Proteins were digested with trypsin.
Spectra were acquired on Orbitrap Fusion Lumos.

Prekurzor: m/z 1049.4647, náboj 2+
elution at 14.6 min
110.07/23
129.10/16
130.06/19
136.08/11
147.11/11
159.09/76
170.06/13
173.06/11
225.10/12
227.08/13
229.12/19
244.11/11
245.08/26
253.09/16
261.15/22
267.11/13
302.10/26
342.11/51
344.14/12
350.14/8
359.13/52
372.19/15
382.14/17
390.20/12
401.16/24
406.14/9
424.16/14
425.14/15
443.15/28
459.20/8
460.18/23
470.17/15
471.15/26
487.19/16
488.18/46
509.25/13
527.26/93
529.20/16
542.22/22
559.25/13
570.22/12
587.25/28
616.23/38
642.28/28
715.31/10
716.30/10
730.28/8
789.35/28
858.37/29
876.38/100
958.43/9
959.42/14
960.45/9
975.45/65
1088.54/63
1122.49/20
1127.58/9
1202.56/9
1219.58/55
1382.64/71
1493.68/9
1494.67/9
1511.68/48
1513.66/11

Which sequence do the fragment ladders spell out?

The precursor, m/z 1049.4647 with charge state 2+, has neutral mass 2096.915 Da.

Reading from the C-terminal end, the y series starts at water plus a proton (19.018):
y1 147.11: +128.09 = K
y2 261.15: +114.04 = N
y3 390.20: +129.05 = E
y4 527.26: +137.06 = H
y5 642.28: +115.02 = D
y6 789.35: +147.07 = F
y7 876.38: +87.03 = S
y8 975.45: +99.07 = V
y9 1088.54: +113.09 = L/I
y10 1219.58: +131.04 = M
y11 1382.64: +163.06 = Y
y12 1511.68: +129.04 = E
Going from the last y ion to the whole peptide (MH+): 586.24 = an open gap

Start at 1.007 (a proton) and follow the b series from the N-terminus:
b2 244.11: +243.10 = a gap (could be D + K, or D + Q, or E + N, or G + W, in either order)
b3 359.13: +115.02 = D
b4 488.18: +129.05 = E
b5 587.25: +99.07 = V
b6 716.30: +129.05 = E

That gives (243.10 Da)DEVEYMLVSFDHENK; these steps do not settle the rest. L stands for leucine or isoleucine, which have the same mass.

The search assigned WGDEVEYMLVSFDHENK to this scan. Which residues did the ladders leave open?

WG accounts for the 243.10 gap (calc. 243.101).
The peptide's calculated mass is 2096.915 Da.

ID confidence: secure, 99%
What each peak is:
imm(H)	110.07
y1-H2O+	129.10
imm(Y)	136.08
y1+	147.11
imm(W)	159.09
int GD	173.06
int DH-CO	225.10
int EV	229.12
b2+	244.11
int DE	245.08
int DH	253.09
y2+	261.15
int HE	267.11
int GDE	302.10
int DEV	344.14
b3+	359.13
y3-H2O+	372.19
y3+	390.20
int GDEV	401.16
a4+	460.18
b4-H2O+	470.17
int SFDH	487.19
b4+	488.18
y4-H2O+	509.25
y4+	527.26
int FDHE	529.20
a5+	559.25
b5+	587.25
y5+	642.28
b6+	716.30
y6+	789.35
y7-H2O+	858.37
y7+	876.38
y8-NH3+	958.43
y8+	975.45
y9+	1088.54
y10-NH3+	1202.56
y10+	1219.58
y11+	1382.64
y12-H2O+	1493.68
y12-NH3+	1494.67
y12+	1511.68